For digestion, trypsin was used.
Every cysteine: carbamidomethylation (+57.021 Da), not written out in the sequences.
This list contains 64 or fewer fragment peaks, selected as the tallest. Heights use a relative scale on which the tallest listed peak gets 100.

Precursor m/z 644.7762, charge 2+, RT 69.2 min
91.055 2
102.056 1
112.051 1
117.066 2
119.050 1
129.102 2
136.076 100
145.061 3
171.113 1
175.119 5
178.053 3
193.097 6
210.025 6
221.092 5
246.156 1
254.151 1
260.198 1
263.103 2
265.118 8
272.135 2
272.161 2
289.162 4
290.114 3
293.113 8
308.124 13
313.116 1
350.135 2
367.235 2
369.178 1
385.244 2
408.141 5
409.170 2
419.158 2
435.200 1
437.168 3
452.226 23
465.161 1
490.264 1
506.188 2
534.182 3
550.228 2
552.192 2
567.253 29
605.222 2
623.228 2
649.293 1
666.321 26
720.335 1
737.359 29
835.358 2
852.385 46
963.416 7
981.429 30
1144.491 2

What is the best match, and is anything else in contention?
SGYEDAVDYNR
Confidence in the match: very strong, 99%
Other contenders: none close

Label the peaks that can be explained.
102.056 immonium E | 117.066 a2+ | 136.076 immonium Y | 145.061 b2+ | 171.113 int. AV | 175.119 y1+ | 193.097 int. GY-CO | 221.092 int. GY | 265.118 int. YE-CO | 272.135 y2-NH3+ | 289.162 y2+ | 290.114 b3-H2O+ | 293.113 int. YE | 308.124 b3+ | 350.135 int. GYE | 408.141 int. YED | 409.170 a4+ | 419.158 b4-H2O+ | 435.200 y3-NH3+ | 437.168 b4+ | 452.226 y3+ | 465.161 int. GYED | 534.182 b5-H2O+ | 550.228 y4-NH3+ | 552.192 b5+ | 567.253 y4+ | 605.222 b6-H2O+ | 623.228 b6+ | 649.293 y5-NH3+ | 666.321 y5+ | 720.335 y6-NH3+ | 737.359 y6+ | 835.358 y7-NH3+ | 852.385 y7+ | 963.416 y8-H2O+ | 981.429 y8+ | 1144.491 y9+